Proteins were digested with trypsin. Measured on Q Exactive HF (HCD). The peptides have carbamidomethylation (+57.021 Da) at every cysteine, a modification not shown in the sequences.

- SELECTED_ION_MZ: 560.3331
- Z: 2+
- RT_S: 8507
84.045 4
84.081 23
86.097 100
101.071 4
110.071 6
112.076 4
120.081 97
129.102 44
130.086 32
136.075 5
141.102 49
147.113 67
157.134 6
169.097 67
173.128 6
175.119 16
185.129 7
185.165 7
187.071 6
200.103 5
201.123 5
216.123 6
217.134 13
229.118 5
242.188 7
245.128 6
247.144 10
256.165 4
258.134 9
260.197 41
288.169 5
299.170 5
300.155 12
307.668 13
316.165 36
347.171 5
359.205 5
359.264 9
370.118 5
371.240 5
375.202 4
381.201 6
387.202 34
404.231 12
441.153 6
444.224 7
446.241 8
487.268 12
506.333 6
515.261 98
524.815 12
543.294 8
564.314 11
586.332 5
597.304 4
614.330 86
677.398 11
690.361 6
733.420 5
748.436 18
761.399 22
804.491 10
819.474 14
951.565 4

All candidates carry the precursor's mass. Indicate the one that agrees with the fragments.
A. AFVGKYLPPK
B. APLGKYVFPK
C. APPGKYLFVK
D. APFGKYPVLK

Option: D; peptide: APFGKYPVLK.

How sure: 95%
Peak identities: {"147.113": "y1 +K", "260.197": "y2 +L", "359.264": "y3 +V", "804.491": "y7", "951.565": "y8 +F", "524.815": "y9^2 +P", "169.097": "b2 +AP", "316.165": "b3 +F", "761.399": "b7", "381.201": "b7^2", "129.102": "y1-H2O", "130.086": "y1-NH3", "242.188": "y2-H2O", "141.102": "a2", "288.169": "a3", "217.134": "int. PF-CO", "245.128": "int. PF", "446.241": "int. GKYP", "690.361": "int. PFGKYP", "84.081": "imm(K-NH3)", "86.097": "imm(L/I)", "120.081": "imm(F)", "136.075": "imm(Y)"}